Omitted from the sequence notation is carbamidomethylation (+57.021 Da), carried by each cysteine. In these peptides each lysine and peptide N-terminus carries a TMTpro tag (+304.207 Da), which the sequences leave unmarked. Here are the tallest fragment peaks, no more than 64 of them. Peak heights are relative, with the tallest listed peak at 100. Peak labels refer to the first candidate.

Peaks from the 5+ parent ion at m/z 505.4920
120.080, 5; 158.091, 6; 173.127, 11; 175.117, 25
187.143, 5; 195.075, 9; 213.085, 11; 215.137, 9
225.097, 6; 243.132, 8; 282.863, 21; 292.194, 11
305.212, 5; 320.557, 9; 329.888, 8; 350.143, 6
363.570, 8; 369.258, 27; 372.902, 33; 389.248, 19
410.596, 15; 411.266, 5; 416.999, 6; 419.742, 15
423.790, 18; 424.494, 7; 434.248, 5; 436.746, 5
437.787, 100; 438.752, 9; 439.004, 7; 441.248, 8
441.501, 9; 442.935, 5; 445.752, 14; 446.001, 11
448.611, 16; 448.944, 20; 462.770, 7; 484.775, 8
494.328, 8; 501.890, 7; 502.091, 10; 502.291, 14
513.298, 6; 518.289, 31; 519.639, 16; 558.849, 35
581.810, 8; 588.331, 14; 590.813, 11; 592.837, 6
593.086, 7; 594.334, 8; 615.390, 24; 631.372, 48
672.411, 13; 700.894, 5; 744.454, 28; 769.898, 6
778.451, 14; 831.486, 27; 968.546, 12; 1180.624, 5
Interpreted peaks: 175.12 y1 +R | 389.25 y3 +TL | 518.29 y4 +E | 631.37 y5 +I | 744.45 y6 +I | 831.49 y7 +S | 968.55 y8 +H | 484.78 y8(2+) | 1180.62 y10 +PD | 590.81 y10(2+) | 369.26 b1(2+) +K | 437.79 b2(2+) +H | 292.19 b2(3+) | 494.33 b3(2+) +L | 329.89 b3(3+) | 558.85 b4(2+) +E | 372.90 b4(3+) | 615.39 b5(2+) +I | 410.60 b5(3+) | 672.41 b6(2+) +N | 448.61 b6(3+) | 778.45 b8(2+) +PD | 158.09 y1-17 | 581.81 y10-18(2+) | 501.89 precursor-18(5+) | 502.09 precursor-17(5+) | 187.14 internal-TL-28 | 213.09 internal-PD | 215.14 internal-TL | 225.10 internal-HS | 243.13 internal-LE | 350.14 internal-PDH | 305.21 intact tag | 448.94 b6(3+) M+1 | 502.29 precursor-17(5+) M+1
Possible peptides:
  KHLEINPDHSIIETLR | 99%
Modifications: only the fixed ones; Chemical formula: C100[13C]14H189N27[15N]4O32; Monoisotopic mass: 2522.4466 Da; Precursor error: -9.1 ppm; Explained intensity: 71%; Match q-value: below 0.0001; Measured neutral mass: 2522.424 Da; Residues the ladder does not order: P7-D8, T14-L15

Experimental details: The study's record names Homo sapiens and Bos taurus. Experimental condition: strain: Expi293; material: cell line tryptic peptides; treatment: pooled quench conditions; extract: phosphopeptide enriched (Zr IMAC); pooled channels: Tris, hydroxylamine, methylamine quench. Enzyme: trypsin. Recorded with HCD fragmentation (instrument: Orbitrap Ascend).